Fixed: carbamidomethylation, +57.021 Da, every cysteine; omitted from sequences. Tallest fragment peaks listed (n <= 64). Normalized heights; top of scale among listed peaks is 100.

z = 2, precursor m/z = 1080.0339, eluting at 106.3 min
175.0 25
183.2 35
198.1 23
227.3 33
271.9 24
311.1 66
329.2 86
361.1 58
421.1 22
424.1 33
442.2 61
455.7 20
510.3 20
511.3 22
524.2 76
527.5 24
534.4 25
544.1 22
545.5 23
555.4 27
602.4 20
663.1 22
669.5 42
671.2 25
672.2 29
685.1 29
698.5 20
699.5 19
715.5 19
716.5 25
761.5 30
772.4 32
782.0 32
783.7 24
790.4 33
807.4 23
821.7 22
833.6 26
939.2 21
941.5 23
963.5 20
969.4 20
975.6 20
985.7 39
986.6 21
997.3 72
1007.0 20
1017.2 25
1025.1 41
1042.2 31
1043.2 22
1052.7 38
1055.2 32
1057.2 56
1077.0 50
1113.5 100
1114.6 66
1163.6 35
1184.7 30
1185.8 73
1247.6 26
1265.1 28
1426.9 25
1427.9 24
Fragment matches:
1113.5  y10
329.2  b3
524.2  y4
311.1  b3-H2O
1114.6  y10 iso1
442.2  b4
361.1  y3
424.1  b4-H2O
1184.7  y11
555.4  b5
175.0  y1
671.2  y5
975.6  b8
Peptide call: EAQILCFLAGANSIFYGER
ID confidence: confident
Chemical formula: C97H147N25O29S
Error: +0.7 ppm
Matched intensity: 31%
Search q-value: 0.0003
Protein: Biotin synthase (bioB, A9W8M8)
Location: 285-303
Organism: Methylorubrum extorquens
Precursor neutral mass: 2158.053 Da
Order not shown by the fragments: E1-Q3, C6-L8, G10-I14, G17-E18

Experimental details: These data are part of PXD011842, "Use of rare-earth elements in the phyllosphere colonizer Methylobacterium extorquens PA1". Sampled organism(s): Methylorubrum extorquens PA1. Sample details: strain: PA1; material: bacterial cells. Digested with trypsin. For these measurements the instrument was Orbitrap Fusion and fragmentation was done by HCD. Fragment m/z values are accurate only to about 0.5.